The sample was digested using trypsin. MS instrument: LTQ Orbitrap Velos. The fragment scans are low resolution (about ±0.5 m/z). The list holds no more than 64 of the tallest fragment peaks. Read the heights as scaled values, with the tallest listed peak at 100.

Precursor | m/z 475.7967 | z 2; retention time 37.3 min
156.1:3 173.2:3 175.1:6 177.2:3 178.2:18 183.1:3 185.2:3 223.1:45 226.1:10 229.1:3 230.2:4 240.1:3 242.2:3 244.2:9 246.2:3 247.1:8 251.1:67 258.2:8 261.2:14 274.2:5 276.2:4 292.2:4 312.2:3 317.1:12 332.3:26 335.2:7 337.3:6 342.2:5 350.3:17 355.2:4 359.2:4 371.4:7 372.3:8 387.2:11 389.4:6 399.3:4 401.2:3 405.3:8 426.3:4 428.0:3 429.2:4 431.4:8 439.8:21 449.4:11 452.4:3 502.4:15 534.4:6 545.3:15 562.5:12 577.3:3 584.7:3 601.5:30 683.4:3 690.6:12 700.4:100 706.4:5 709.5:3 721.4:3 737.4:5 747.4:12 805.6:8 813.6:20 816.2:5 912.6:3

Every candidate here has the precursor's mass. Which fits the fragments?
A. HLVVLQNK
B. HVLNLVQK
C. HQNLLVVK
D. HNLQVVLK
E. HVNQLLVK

Answer: A (HLVVLQNK). How many b and y ions match? 11 for A, 5 for B, 4 for C, 5 for D and 4 for E.

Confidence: high, 99%
Annotated peaks:
223.1,a2
244.2,y2-NH3
251.1,b2
261.2,y2
332.3,b3-H2O
350.3,b3
372.3,y3-NH3
389.4,y3
431.4,b4-H2O
449.4,b4
502.4,y4
534.4,a5
562.5,b5
601.5,y5
690.6,b6
700.4,y6
813.6,y7